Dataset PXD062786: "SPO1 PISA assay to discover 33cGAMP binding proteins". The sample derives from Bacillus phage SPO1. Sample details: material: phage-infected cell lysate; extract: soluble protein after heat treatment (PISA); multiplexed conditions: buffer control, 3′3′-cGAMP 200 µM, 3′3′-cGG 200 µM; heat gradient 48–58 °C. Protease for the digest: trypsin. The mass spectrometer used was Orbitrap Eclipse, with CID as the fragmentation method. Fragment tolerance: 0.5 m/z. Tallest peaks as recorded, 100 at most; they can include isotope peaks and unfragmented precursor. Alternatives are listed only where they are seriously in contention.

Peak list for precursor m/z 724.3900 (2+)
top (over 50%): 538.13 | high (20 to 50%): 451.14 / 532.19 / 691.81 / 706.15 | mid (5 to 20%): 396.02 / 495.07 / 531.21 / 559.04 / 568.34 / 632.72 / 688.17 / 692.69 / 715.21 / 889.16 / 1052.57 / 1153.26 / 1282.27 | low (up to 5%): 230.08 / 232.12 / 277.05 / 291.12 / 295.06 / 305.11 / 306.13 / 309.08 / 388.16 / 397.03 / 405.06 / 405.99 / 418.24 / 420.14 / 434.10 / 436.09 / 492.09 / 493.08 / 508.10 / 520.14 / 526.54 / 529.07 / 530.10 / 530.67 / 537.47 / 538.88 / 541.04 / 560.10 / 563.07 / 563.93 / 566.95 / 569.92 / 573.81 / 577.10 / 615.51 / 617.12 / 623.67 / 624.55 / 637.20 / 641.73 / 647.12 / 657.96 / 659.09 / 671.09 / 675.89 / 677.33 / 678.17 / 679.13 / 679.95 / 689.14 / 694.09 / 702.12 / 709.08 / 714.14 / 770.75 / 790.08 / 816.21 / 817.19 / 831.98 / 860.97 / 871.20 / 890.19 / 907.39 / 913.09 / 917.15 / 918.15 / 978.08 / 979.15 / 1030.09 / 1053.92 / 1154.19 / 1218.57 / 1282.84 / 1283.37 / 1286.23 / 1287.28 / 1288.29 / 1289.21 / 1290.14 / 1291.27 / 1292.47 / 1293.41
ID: (+304.21)-LITGTVYTEM(+15.99) (prob. 90%)
Modified residues: a TMTpro tag on the N-terminus and oxidation on M10
Elemental formula: C58[13C]7H107N11[15N]2O21S
Precursor mass error: +3.7 ppm
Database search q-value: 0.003
Observed mass: 1446.765 Da
Cleavage: one end was not made by the enzyme
Order not fixed by the main ion series: L1-I2, T3-V6, E9-M10
Labelled peaks: 1052.57 is b7; 531.21 is b2; 889.16 is b6; 559.04 is y4; 715.21 is parent-H2O^2; 396.02 is y3; 671.09 is b4-H2O; 917.15 is y8; 295.06 is y2; 541.04 is y4-H2O; 560.10 is y4 M+1; 890.19 is b6 M+1; 397.03 is y3 M+1; 918.15 is y8 M+1